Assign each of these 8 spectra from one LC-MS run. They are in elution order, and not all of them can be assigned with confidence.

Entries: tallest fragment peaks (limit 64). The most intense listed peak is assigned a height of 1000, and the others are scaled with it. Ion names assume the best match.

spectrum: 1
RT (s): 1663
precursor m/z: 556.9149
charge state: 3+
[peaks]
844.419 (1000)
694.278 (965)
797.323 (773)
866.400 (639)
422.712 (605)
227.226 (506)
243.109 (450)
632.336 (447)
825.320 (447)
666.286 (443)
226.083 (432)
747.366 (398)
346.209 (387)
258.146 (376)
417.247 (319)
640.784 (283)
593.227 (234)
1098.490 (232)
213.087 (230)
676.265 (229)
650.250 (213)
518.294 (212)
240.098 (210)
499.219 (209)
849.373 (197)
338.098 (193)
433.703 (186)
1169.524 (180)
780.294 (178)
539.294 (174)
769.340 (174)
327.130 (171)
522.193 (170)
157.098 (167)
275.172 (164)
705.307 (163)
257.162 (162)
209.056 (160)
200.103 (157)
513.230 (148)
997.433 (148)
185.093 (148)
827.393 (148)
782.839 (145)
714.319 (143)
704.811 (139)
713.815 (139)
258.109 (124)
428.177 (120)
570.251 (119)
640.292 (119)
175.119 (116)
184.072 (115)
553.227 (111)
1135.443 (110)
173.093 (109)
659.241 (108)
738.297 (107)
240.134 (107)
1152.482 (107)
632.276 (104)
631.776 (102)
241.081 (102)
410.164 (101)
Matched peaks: no assignments
Rank 1: none found
Observed mass: 1667.723 Da

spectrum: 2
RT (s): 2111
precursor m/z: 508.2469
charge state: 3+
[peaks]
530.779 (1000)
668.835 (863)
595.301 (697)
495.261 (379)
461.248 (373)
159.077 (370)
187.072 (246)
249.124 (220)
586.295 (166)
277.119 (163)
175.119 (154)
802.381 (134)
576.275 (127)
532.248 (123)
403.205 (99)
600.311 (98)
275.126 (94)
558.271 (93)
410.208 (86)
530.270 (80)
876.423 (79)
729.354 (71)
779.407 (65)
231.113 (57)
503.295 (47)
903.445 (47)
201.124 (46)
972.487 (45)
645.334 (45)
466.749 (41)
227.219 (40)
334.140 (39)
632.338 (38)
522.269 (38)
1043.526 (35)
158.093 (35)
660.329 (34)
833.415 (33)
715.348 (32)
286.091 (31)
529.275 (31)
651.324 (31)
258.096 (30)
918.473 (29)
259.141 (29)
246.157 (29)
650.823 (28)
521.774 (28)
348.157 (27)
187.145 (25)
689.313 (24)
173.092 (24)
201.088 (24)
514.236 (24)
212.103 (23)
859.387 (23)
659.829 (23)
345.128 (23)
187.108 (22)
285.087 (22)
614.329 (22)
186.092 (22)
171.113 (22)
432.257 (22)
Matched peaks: {"y1-NH3": 158.093, "a2": 159.077, "internal GI": 171.113, "internal EA-CO": 173.092, "y1": 175.119, "b2": 187.072, "internal EA": 201.088, "internal IS": 201.124, "internal EF-CO": 249.124, "y2-NH3": 259.141, "internal EF": 277.119, "b3": 334.140, "internal FEA": 348.157, "y7²⁺": 410.208, "y4": 461.248, "y8²⁺": 466.749, "y9²⁺": 495.261, "y10-H2O²⁺": 521.774, "y10-NH3²⁺": 522.269, "y10²⁺": 530.779, "y5": 576.275, "y11-H2O²⁺": 586.295, "y11²⁺": 595.301, "y12-H2O²⁺": 659.829, "y12-H2O²⁺ M+1": 660.329, "y12²⁺": 668.835, "y6-NH3": 715.348, "y7-NH3": 802.381, "y9-NH3": 972.487, "y10-NH3": 1043.526}
Rank 1: GEFEAGISRN(deam)GQTR, almost certain
Modified residues: deamidation on N10; Precursor error: +1.1 ppm; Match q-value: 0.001; Observed mass: 1521.719 Da

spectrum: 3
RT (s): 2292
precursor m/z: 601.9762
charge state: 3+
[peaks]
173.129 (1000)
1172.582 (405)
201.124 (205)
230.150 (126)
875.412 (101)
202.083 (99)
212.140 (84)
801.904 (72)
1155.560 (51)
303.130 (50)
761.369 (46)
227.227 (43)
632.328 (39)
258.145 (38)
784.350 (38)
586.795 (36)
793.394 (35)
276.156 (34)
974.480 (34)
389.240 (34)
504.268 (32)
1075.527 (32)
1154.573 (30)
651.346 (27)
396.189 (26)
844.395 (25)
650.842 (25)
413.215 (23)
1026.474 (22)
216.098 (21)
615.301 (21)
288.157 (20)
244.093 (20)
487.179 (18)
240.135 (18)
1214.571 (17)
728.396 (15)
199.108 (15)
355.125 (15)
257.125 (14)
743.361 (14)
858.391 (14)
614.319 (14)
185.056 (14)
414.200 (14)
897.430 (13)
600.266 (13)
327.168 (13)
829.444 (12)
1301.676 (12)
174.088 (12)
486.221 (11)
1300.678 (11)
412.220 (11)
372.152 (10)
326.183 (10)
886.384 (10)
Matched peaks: {"a2": 173.129, "internal SN-CO": 174.088, "internal PT": 199.108, "b2": 201.124, "internal SN": 202.083, "internal TK-H2O": 212.140, "internal NT": 216.098, "internal TK": 230.150, "internal NE": 244.093, "y2-H2O": 258.145, "y2": 276.156, "b3": 288.157, "internal SNT": 303.130, "internal NEQ": 372.152, "y3": 389.240, "internal PTVN": 412.220, "b5-NH3": 486.221, "internal NEQD": 487.179, "y4": 504.268, "y10²⁺": 586.795, "b6-NH3": 614.319, "y5-NH3": 615.301, "y5": 632.328, "y11²⁺": 650.842, "y11²⁺ M+1": 651.346, "b7": 728.396, "y6-H2O": 743.361, "y6": 761.369, "y14-NH3²⁺": 793.394, "y14²⁺": 801.904, "b8": 829.444, "y7-NH3": 858.391, "y7": 875.412, "y8": 974.480, "y9": 1075.527, "b11-NH3": 1154.573, "y10-NH3": 1155.560, "y10": 1172.582, "y11": 1300.678, "y11 M+1": 1301.676}
Rank 1: SLSNTKPTVNEQDLEK with an M+1 precursor, almost certain
Modified residues: none; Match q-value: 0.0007; Observed mass: 1802.907 Da (M+1 peak)

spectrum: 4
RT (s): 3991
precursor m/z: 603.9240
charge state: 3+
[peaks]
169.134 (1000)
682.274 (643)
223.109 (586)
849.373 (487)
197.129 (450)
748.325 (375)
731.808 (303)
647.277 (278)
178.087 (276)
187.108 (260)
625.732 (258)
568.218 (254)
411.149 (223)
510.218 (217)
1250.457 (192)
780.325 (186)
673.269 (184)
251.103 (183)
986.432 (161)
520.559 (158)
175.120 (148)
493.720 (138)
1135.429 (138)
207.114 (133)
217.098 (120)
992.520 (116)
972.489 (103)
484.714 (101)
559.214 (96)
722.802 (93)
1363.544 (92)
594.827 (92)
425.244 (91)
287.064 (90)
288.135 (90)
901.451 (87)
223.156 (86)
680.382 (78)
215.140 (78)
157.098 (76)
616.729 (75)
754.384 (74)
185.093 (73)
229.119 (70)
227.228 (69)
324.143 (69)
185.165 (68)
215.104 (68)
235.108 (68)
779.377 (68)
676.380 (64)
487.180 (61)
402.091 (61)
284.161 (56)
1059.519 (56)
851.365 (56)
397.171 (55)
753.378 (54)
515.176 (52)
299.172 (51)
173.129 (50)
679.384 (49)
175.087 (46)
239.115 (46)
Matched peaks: {"internal SP-CO": 157.098, "internal PV-CO": 169.134, "y1": 175.120, "internal SP": 185.093, "internal VS": 187.108, "internal PV": 197.129, "a2": 223.109, "internal LD": 229.119, "internal HT": 239.115, "b2": 251.103, "internal SPV": 284.161, "internal C[+45.9877]H": 287.064, "y5²⁺": 324.143, "internal DC[+45.9877]H": 402.091, "y3": 411.149, "internal PVLD": 425.244, "y8-H2O²⁺": 484.714, "y8²⁺": 493.720, "y4": 510.218, "internal LDC[+45.9877]H": 515.176, "y13³⁺": 520.559, "y9-H2O²⁺": 559.214, "y9²⁺": 568.218, "y10-H2O²⁺": 616.729, "y10²⁺": 625.732, "y5": 647.277, "y11-H2O²⁺": 673.269, "y11²⁺": 682.274, "y12-H2O²⁺": 722.802, "y12²⁺": 731.808, "y6": 748.325, "y7": 849.373, "y8": 986.432, "y9": 1135.429, "y10": 1250.457, "y11": 1363.544}
Rank 1: YSPVLDC[+45.9877]HTTHVSC[+45.9877]R, highly likely
Observed mass: 1808.750 Da

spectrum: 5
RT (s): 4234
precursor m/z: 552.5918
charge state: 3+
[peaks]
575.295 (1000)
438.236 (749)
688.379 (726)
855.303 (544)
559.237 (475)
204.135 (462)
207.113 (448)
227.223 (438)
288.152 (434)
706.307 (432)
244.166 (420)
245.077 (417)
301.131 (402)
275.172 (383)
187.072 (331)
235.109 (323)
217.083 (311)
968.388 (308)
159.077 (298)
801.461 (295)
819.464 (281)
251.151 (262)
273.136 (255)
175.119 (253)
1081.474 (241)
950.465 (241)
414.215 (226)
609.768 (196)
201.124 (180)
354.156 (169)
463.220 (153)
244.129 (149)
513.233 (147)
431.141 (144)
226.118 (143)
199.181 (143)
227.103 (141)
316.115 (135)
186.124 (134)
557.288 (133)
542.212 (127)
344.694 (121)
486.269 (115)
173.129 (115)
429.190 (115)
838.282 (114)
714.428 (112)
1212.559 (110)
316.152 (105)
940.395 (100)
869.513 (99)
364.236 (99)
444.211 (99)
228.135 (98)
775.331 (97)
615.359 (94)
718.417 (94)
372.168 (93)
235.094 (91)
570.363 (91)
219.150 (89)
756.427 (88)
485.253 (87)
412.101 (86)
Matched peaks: {"internal AD-CO": 159.077, "y2-H2O": 186.124, "internal AD": 187.072, "y2": 204.135, "internal YA-CO": 207.113, "internal DE-CO": 217.083, "b2-H2O": 226.118, "b2-NH3": 227.103, "internal YA": 235.109, "b2": 244.129, "internal DE": 245.077, "internal IH": 251.151, "internal HY-CO": 273.136, "y3": 275.172, "y5²⁺": 288.152, "internal HY": 301.131, "internal DEA": 316.115, "y6²⁺": 344.694, "internal IIH": 364.236, "internal HYA": 372.168, "internal DFC[+45.9877]": 412.101, "internal IHY": 414.215, "internal HYAG": 429.190, "internal DEAD": 431.141, "y4": 438.236, "b4": 444.211, "internal IHYA": 485.253, "internal C[+45.9877]IIH": 513.233, "b5-NH3": 542.212, "b5": 559.237, "y5": 575.295, "b10²⁺": 609.768, "y6": 688.379, "b6": 706.307, "y7": 801.461, "b7-NH3": 838.282, "b7": 855.303, "a8": 940.395, "y8": 950.465, "b8": 968.388, "b9": 1081.474, "y10": 1212.559}
Rank 1: KDEADFC[+45.9877]IIHYAGK, highly likely
Observed mass: 1654.754 Da

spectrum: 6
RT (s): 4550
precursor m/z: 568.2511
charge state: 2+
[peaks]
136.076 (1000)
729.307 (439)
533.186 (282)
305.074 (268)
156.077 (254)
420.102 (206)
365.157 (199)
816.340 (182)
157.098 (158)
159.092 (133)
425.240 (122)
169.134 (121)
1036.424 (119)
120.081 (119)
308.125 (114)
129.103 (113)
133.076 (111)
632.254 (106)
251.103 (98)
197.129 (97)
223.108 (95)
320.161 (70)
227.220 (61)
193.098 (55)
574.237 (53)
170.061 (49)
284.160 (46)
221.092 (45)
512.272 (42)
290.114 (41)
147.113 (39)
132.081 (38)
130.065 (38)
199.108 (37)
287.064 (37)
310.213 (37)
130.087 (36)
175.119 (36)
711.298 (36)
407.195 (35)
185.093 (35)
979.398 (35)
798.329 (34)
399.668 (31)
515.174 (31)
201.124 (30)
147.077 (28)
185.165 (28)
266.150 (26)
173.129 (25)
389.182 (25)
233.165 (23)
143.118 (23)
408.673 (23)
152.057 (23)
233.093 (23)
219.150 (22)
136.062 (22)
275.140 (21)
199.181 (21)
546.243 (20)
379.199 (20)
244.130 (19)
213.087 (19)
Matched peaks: {"a2": 129.103, "imm(Y)": 136.076, "y1": 156.077, "b2": 157.098, "internal PV-CO": 169.134, "internal SP": 185.093, "internal GY-CO": 193.098, "internal PV": 197.129, "internal GY": 221.092, "internal YS-CO": 223.108, "internal YS-H2O": 233.093, "internal YS": 251.103, "internal SPV-H2O": 266.150, "internal SPV": 284.160, "y2-H2O": 287.064, "internal GYS-H2O": 290.114, "y2": 305.074, "internal GYS": 308.125, "internal PVL": 310.213, "b3": 320.161, "y6²⁺": 365.157, "a4": 379.199, "b4-H2O": 389.182, "y7-H2O²⁺": 399.668, "b4": 407.195, "y7²⁺": 408.673, "y3": 420.102, "internal PVLD": 425.240, "y4-H2O": 515.174, "y4": 533.186, "internal PVLDC[+45.9877]": 574.237, "y5": 632.254, "y6-H2O": 711.298, "y6": 729.307, "y7-H2O": 798.329, "y7": 816.340, "y8": 979.398, "y9": 1036.424}
Rank 1: VGYSPVLDC[+45.9877]H, highly likely
Observed mass: 1134.488 Da

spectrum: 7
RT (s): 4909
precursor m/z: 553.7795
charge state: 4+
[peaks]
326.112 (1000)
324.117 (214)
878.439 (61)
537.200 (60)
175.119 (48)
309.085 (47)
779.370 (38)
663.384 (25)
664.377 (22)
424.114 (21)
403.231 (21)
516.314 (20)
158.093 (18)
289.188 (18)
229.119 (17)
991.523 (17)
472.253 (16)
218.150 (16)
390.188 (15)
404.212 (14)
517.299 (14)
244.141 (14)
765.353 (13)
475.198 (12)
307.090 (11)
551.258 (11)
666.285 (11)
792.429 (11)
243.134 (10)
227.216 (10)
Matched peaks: {"y2": 218.150, "y3": 289.188, "b7²⁺": 390.188, "y4": 403.231, "y5": 516.314, "b5": 551.258, "y6": 663.384, "b7": 779.370, "y7": 792.429, "b8": 878.439, "b9": 991.523}
Rank 1: LGEHNIDVLEGNEQ(deam)FINAAK, about even / LGEHNIDVLEGNEQFIN(deam)AAK, less likely / LGEHNIDVLEGN(deam)EQFINAAK, less likely
The doubt is over which residue is modified.
Observed mass: 2211.089 Da

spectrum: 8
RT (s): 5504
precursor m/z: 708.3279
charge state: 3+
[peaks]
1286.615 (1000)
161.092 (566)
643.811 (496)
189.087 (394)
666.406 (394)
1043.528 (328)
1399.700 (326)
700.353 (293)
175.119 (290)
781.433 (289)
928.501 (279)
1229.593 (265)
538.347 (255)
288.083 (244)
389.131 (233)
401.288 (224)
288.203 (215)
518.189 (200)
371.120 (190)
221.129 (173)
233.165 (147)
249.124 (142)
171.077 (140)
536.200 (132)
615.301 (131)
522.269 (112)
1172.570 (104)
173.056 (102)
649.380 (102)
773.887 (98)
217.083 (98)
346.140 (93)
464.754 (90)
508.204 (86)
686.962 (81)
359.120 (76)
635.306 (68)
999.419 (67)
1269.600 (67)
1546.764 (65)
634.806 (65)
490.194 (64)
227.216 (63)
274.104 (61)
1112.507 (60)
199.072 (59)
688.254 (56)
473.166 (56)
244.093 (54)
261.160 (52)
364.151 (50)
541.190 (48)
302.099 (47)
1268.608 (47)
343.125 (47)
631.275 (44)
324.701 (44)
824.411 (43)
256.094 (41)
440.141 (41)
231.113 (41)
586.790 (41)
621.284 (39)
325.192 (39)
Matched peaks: {"a2": 161.092, "b2-H2O": 171.077, "internal N(deam)G": 173.056, "y1": 175.119, "b2": 189.087, "internal TN(deam)-H2O": 199.072, "internal TN(deam)": 217.083, "internal TF-CO": 221.129, "internal TF-H2O": 231.113, "internal DQ": 244.093, "internal TF": 249.124, "internal TN(deam)G-H2O": 256.094, "y4-NH3²⁺": 261.160, "internal TN(deam)G": 274.104, "internal N(deam)GD": 288.083, "y2": 288.203, "internal GED": 302.099, "y5-NH3²⁺": 325.192, "b4-H2O": 343.125, "internal DTF-H2O": 346.140, "internal GGED": 359.120, "internal DTF": 364.151, "internal TN(deam)GD": 389.131, "y3": 401.288, "y7²⁺": 464.754, "y8²⁺": 522.269, "y4": 538.347, "y9²⁺": 586.790, "y10²⁺": 615.301, "y11-H2O²⁺": 634.806, "y11-H2O²⁺ M+1": 635.306, "y11²⁺": 643.811, "y5-NH3": 649.380, "y5": 666.406, "y12²⁺": 700.353, "y13²⁺": 773.887, "y6": 781.433, "y14²⁺": 824.411, "y7": 928.501, "y8": 1043.528, "y9": 1172.570, "y10": 1229.593, "y11-H2O": 1268.608, "y11": 1286.615, "y12": 1399.700, "y13": 1546.764}
Rank 1: STN(deam)GDTFLGGEDFDQHLLR, highly likely
Modified residues: deamidation on N3; Precursor error: +0.7 ppm; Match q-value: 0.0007; Observed mass: 2121.962 Da

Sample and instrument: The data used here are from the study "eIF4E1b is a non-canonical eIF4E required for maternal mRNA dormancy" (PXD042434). Species: Danio rerio. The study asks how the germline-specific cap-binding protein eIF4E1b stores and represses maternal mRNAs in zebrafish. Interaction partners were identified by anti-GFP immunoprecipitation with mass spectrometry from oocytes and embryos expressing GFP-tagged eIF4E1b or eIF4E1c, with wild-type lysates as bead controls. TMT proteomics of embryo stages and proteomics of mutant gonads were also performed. Proteolysis: trypsin. How were the ions fragmented? By HCD.